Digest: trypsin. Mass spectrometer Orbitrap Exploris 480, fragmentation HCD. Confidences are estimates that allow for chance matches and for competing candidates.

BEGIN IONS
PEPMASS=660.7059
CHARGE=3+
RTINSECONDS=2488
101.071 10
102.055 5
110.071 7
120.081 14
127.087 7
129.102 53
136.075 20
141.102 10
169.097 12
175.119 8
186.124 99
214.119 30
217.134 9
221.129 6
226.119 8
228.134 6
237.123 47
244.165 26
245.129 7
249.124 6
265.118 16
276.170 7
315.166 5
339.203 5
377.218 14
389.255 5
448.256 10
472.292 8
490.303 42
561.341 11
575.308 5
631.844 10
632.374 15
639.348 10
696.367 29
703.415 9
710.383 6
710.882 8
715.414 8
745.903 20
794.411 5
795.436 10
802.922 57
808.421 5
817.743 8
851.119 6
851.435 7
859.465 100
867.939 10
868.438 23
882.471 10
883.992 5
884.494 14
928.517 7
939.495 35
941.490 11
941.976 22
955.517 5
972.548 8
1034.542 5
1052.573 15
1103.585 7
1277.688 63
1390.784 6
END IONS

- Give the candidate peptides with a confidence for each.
  NVTFKIPQLGSYALGFPK (0.99)

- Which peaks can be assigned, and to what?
  101.07 (Imm-Q) | 120.08 (Imm-F) | 129.10 (y1-H2O) | 136.08 (Imm-Y) | 186.12 (a2) | 214.12 (b2) | 244.17 (y2) | 315.17 (b3) | 339.20 (internal IPQ) | 377.22 (internal TFK) | 389.26 (internal FKI) | 448.26 (y4) | 490.30 (internal TFKI) | 561.34 (y5) | 632.37 (y6) | 639.35 (y12²⁺) | 703.42 (b6) | 710.38 (b13²⁺) | 710.88 (b13²⁺ M+1) | 795.44 (y7) | 882.47 (y8) | 883.99 (y16²⁺) | 928.52 (b8) | 939.50 (y9) | 1052.57 (y10) | 1277.69 (y12) | 1390.78 (y13)